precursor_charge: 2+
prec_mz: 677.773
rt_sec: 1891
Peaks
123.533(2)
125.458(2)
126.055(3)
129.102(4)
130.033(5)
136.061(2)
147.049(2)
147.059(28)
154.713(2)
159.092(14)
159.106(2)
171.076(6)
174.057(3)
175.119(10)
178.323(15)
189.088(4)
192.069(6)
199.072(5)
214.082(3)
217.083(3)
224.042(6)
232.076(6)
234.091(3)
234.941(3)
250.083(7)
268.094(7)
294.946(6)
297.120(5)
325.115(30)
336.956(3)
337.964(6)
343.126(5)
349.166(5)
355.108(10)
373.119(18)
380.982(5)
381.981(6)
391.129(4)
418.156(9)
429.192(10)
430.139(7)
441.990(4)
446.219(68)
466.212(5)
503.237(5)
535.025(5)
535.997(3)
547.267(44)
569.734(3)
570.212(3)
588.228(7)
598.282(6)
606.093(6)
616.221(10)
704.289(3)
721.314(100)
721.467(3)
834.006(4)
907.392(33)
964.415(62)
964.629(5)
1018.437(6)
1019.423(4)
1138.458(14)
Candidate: ESC(+71.04)GWC(+71.04)TPC(+71.04)R
ID confidence: near certain, 99%
Mods: propionamide on C3, propionamide on C6 and propionamide on C9 | Monoisotopic mass: 1353.5264 Da | Backbone bonds with an ion: 8 of 9 | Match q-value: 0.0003 | Observed mass: 1353.531 Da
Marked peaks:
175.119,y1+
349.166,y2+
446.219,y3+
547.267,y4+
721.314,y5+
907.392,y6+
964.415,y7+
1138.458,y8+
569.734,y8++
217.083,b2+
391.129,b3+
429.192,y3-NH3+
704.289,y5-NH3+
199.072,b2-H2O+
373.119,b3-H2O+
430.139,b4-H2O+
616.221,b5-H2O+
189.088,a2+
232.076,internal C(+71.04)G
418.156,internal C(+71.04)GW
159.092,imm(W)

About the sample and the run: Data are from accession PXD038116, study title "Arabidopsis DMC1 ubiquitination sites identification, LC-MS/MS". Recorded for this sample: organism: Arabidopsis thaliana; material: recombinant DMC1 protein purified from Escherichia coli; treatment: in vitro ubiquitination assay. The peptides come from proteins digested with trypsin. The instrument in this experiment was Orbitrap Fusion Lumos.